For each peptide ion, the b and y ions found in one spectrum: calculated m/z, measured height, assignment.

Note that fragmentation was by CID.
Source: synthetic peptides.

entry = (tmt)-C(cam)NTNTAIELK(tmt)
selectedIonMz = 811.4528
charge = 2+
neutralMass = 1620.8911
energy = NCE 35
# MZ	RA	ion
802.524	100	y5
1133.546	40	b8
376.276	36	y1
489.360	29	y2
1004.503	27	b7
1246.630	25	b9
731.486	24	y4
618.402	20	y3
891.419	17	b6
719.334	14	b4
1232.705	14	y9
1017.614	13	y7
903.571	12	y6
605.291	11	b3
1118.662	9	y8
390.201	8	b1
820.382	7	b5
504.244	5	b2
559.835	1	y8²⁺

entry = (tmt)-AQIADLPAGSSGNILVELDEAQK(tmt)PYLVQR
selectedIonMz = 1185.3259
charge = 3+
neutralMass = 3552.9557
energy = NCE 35
# MZ	RA	ion
1413.782	100	y24²⁺
728.414	92	b5
841.498	50	b6
1357.240	40	y23²⁺
775.446	38	y6
1390.266	34	b23²⁺
730.925	31	y10²⁺
1506.814	27	y26²⁺
1460.842	14	y10
542.350	13	b3
1132.704	13	y7
1575.869	13	y11
1817.996	13	y13
666.404	12	y9²⁺
1576.866	12	b26²⁺
1690.429	12	b28²⁺
429.266	11	b2
613.387	11	b4
1009.588	11	b8
1066.609	11	b9
1627.385	10	y28²⁺
1331.800	9	y9
844.980	8	y12²⁺
1563.356	8	y27²⁺
959.036	7	y14²⁺
1471.295	7	y25²⁺
1688.953	7	y12
1153.641	6	b10
1260.763	6	y8
1273.195	6	y21²⁺
1917.064	6	y14
1015.578	5	y15²⁺
1072.120	5	y16²⁺
1157.652	5	y18²⁺
1244.684	5	y20²⁺
1308.713	5	y22²⁺
1411.738	5	b13
566.856	4	y7²⁺
630.885	4	y8²⁺
1520.324	4	b25²⁺
1524.822	4	b14
515.330	3	y4
909.502	3	y13²⁺
1201.168	3	y19²⁺
1626.400	3	b27²⁺
1637.906	3	b15
1736.974	3	b16
1866.017	3	b17
402.246	2	y3
788.438	2	y11²⁺
938.551	2	b7
1129.141	2	y17²⁺
1240.673	2	b11
1297.695	2	b12
1438.792	2	b24²⁺
678.393	1	y5
1979.101	1	b18

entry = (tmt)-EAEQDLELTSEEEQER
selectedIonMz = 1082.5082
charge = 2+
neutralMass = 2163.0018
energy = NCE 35
# MZ	RA	ion
802.378	100	b5
1362.638	64	y11
1044.505	49	b7
1120.512	35	y9
1007.428	28	y8
803.366	26	y13²⁺
906.380	23	y7
915.462	22	b6
1157.589	22	b8
559.292	21	b3
1249.554	18	y10
690.305	17	y5
687.351	14	b4
1805.804	14	y15
1258.636	13	b9
1477.665	13	y12
359.213	12	b1
561.263	10	y4
1605.724	10	y13
432.220	9	y3
1603.754	8	b12
1989.897	8	b15
1474.711	7	b11
430.250	6	b2
1345.668	6	b10
1732.796	6	b13
1734.766	6	y14
819.348	5	y6
1860.855	3	b14
560.759	2	y9²⁺

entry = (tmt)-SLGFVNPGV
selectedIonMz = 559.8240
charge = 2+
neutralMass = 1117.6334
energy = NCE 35
# MZ	RA	ion
847.488	100	b6
272.160	64	y3
733.445	21	b5
386.203	17	y4
634.376	3	b4
485.272	2	y5
487.308	2	b3

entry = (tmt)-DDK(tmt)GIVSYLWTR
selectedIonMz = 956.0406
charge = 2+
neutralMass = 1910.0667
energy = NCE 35
# MZ	RA	ion
726.432	100	y10²⁺
783.946	74	y11²⁺
725.421	16	b9²⁺
924.494	16	y7
460.224	10	b2
668.879	10	b8²⁺
345.197	9	b1
1451.857	9	y10
825.425	8	y6
818.461	6	b10²⁺
868.985	6	b11²⁺
1086.656	6	b6
1094.599	6	y9
587.348	5	b7²⁺
987.588	5	b5
874.503	4	b4
1449.835	4	b9
1566.884	4	y11
543.832	3	b6²⁺
738.393	3	y5
817.482	3	b3
1736.962	3	b11
462.246	2	y3
575.330	2	y4
1037.578	2	y8
1173.688	2	b7
1336.751	2	b8
462.751	1	y7²⁺
1635.915	1	b10

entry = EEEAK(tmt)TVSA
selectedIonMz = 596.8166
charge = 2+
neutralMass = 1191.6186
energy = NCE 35
# MZ	RA	ion
508.777	100	b7²⁺
552.293	42	b8²⁺
459.172	9	b4
816.430	9	b5
1016.546	9	b7
467.774	6	y7²⁺
408.719	4	b5²⁺
917.478	4	b6
377.203	3	y4
532.295	3	y8²⁺
177.087	2	y2
259.092	2	b2
276.155	2	y3
388.135	2	b3
734.461	2	y5
805.498	2	y6
934.541	2	y7

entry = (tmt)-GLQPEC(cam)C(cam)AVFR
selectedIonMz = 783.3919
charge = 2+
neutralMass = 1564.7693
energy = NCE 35
# MZ	RA	ion
1038.450	100	y8
528.334	85	b3
400.276	26	b2
754.430	24	b5
812.354	24	y6
1244.596	18	b9
1166.508	17	y9
287.192	14	b1
1145.528	14	b8
1391.665	14	b10
1279.592	6	y10
492.293	5	y4
652.324	5	y5
914.460	5	b6
1074.491	5	b7
941.397	3	y7
322.187	2	y2
421.256	2	y3
471.202	1	y7²⁺
625.387	1	b4

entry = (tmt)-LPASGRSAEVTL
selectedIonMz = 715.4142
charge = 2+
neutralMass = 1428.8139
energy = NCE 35
# MZ	RA	ion
1087.574	100	y11
343.254	37	b1
549.809	27	b9²⁺
649.867	11	b11²⁺
599.343	9	b10²⁺
406.253	3	b6²⁺
511.344	3	b3
919.484	3	y9
449.769	2	b7²⁺
485.288	2	b8²⁺
598.376	2	b4
832.452	2	y8
990.521	2	y10
1098.610	2	b9
1197.679	2	b10
233.150	1	y2
532.298	1	y5
544.291	1	y11²⁺
655.398	1	b5